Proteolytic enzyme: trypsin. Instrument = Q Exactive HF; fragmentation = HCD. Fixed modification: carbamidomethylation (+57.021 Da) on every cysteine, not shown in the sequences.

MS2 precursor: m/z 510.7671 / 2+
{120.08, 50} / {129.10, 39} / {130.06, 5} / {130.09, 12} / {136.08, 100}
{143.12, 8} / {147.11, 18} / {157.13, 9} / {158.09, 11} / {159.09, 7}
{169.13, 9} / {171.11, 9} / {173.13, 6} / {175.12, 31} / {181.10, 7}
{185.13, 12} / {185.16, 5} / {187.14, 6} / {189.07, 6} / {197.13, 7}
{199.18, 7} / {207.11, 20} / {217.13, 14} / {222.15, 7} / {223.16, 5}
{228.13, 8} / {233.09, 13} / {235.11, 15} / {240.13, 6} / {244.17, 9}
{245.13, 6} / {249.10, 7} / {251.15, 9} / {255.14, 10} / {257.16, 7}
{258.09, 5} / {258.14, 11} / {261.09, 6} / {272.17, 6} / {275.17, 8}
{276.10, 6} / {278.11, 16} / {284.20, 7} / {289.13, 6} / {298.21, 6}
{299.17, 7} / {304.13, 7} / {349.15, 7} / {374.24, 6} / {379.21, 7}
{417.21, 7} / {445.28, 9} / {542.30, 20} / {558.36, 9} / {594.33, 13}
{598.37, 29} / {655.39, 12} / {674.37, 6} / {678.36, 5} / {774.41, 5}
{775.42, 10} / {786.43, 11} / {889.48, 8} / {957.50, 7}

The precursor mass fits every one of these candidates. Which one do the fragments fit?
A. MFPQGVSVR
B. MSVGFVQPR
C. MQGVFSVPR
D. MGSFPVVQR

D, that is, MGSFPVVQR. How many b and y ions match? 2 for A, 3 for B, 3 for C and 5 for D.

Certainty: 98%
Ion assignments: 175.12 y1 | 598.37 y5 | 889.48 y8 | 189.07 b2 | 276.10 b3 | 158.09 y1-NH3 | 258.09 b3-H2O | 120.08 imm(F)